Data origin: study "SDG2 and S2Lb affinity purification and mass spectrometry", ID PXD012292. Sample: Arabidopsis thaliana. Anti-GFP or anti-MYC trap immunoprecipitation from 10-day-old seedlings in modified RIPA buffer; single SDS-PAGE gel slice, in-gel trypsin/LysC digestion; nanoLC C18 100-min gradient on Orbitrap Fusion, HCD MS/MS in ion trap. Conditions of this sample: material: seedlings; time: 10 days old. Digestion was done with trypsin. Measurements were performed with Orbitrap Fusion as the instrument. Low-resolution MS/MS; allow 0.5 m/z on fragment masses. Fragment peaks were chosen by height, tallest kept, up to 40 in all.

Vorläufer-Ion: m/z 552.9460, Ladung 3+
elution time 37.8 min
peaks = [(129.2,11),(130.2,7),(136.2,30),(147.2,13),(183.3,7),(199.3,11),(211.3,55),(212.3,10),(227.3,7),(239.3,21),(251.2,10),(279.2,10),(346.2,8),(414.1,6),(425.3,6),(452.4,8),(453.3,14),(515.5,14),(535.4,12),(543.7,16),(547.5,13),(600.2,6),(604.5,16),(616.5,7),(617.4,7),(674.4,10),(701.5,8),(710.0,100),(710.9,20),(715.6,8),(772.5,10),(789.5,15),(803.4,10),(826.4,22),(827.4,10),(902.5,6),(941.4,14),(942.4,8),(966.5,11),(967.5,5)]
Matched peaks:
147.2 y1
674.4 y6
803.4 y7
966.5 y8
710.0 y12^2
239.3 b2
425.3 b4
346.2 b6^2
129.2 y1-18
211.3 a2
136.2 imm(Y)
967.5 y8+i
Candidates:
  [+26.0157]-IVGEEHYETAQQVK	likely, 80%